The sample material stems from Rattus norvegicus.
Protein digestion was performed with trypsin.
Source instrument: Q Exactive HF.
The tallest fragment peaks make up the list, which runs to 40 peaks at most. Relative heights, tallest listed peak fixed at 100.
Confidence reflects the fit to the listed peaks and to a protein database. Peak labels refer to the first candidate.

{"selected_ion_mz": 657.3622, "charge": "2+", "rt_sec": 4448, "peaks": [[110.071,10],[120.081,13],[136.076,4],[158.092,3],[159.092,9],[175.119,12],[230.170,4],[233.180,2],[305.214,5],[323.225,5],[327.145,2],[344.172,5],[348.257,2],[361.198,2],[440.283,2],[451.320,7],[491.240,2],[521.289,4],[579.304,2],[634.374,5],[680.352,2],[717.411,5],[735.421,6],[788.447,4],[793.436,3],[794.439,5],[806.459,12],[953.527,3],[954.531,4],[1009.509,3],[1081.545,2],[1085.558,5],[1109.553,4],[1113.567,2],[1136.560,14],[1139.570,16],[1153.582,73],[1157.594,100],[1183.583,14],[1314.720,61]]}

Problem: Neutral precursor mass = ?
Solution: 1312.710 Da, the result of (m/z minus 1.00728) times 2.

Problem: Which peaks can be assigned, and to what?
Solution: 175.119: y1 +R, 361.198: y2 +W, 579.304: y4 +AF, 680.352: y5 +T, 793.436: y6 +L, 521.289: b2 +[TMTpro]-SE, 634.374: b3 +L, 735.421: b4 +T, 806.459: b5 +A, 953.527: b6 +F, 158.092: y1-NH3, 344.172: y2-NH3, 491.240: y3-NH3, 717.411: b4-H2O, 788.447: b5-H2O, 120.081: Imm-F, 159.092: Imm-W, 305.214: intact tag

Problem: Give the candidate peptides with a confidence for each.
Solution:
#1 [TMTpro]-SELTAFWR - almost certain, 99%

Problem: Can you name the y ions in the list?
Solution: y1, y2, y4, y5 and y6.

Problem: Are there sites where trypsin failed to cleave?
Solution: No site was missed.

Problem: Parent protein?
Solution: Guanine nucleotide exchange factor C9orf72 homolog (C9orf72, Q66HC3), residues 334 to 341; it is shared, with other genes numbering 1.

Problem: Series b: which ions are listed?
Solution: b2, b3, b4, b5 and b6.